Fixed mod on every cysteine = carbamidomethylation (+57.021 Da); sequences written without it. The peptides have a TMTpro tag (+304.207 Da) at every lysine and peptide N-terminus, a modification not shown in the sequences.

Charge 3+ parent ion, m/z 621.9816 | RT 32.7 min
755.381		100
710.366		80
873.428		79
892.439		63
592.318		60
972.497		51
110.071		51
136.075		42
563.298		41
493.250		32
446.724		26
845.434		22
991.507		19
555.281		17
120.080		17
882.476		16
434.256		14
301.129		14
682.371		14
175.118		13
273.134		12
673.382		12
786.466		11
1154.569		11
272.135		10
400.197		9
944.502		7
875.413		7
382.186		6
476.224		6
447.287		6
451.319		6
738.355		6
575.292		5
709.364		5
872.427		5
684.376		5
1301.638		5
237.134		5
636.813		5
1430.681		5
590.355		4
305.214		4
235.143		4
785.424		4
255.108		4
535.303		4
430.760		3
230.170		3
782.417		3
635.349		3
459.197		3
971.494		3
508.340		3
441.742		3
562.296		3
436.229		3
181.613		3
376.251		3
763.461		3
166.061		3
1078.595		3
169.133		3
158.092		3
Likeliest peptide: EEFYVHYVGFNR
Estimated probability: 99%
Modified residues: only the fixed ones; Elemental formula: C82[13C]7H123N19[15N]2O23; Precursor error: -2.5 ppm; Share of listed intensity explained: 87%; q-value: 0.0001; Source protein: Histone acetyltransferase KAT8 (KAT8, Q9H7Z6); Neutral mass: 1862.923 Da
Marked peaks:
110.071: immonium H
120.080: immonium F
136.075: immonium Y
158.092: y1-NH3
175.118: y1
237.134: int VH
272.135: y2-NH3
273.134: int HY-CO
301.129: int HY
305.214: tag ion
400.197: int YVH
434.256: b1
436.229: y3
446.724: y7++
476.224: y4-NH3
493.250: y4
535.303: a2
555.281: b6++
563.298: b2
575.292: y5-NH3
592.318: y5
636.813: b7++
682.371: a3
710.366: b3
738.355: y6-NH3
755.381: y6
845.434: a4
873.428: b4
875.413: y7-NH3
892.439: y7
944.502: a5
972.497: b5
991.507: y8
1154.569: y9
1301.638: y10
1430.681: y11

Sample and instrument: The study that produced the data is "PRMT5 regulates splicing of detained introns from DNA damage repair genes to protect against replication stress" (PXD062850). The analysed material came from Homo sapiens. Recorded for this sample: material: Merkel cell carcinoma cells. Digestion: trypsin. The mass spectrometer used was Orbitrap Eclipse, with HCD as the fragmentation method.